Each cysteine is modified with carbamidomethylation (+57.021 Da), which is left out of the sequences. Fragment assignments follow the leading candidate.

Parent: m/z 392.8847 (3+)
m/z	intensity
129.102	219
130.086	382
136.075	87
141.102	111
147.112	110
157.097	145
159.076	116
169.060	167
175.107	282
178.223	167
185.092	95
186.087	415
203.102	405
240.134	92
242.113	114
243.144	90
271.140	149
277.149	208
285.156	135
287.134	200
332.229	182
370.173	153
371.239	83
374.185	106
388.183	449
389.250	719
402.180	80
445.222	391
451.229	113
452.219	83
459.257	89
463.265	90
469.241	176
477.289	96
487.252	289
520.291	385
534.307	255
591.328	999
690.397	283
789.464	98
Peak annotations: y1-H2O 129.102, y1-NH3 130.086, y1 147.112, TG internal 159.076, a2 175.107, b2-H2O 185.092, GQ internal 186.087, b2 203.102, b3-H2O 242.113, GQV internal 285.156, TGQ internal 287.134, b4-H2O 370.173, y2-H2O 371.239, MK[GG] internal 374.185, b4 388.183, y2 389.250, AMK[GG] internal 445.222, a5 459.257, b5-H2O 469.241, b5 487.252, y3 520.291, y4 591.328, y5 690.397, y6 789.464
Peptide call: TTGQVVAMK[GG]K
Probability correct: 99%
Mods: a diglycine remnant of ubiquitin on K9
Chemical formula: C49H89N15O16S
Monoisotopic mass: 1175.6332 Da
Protein match: Cyclin-dependent kinase 1 (CDK1, P06493)
Location: 25-34
Protein's organism: Homo sapiens
Neutral mass: 1175.632 Da

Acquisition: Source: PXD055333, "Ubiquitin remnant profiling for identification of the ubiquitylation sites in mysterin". The sample was prepared from Homo sapiens. Sample conditions: strain: HEK293T; material: cells; genotype: mysterin wild type overexpression; extract: K-ε-GG ubiquitin remnant peptide enrichment. The sample was digested using trypsin. Recorded with HCD fragmentation (instrument: Orbitrap Fusion Lumos).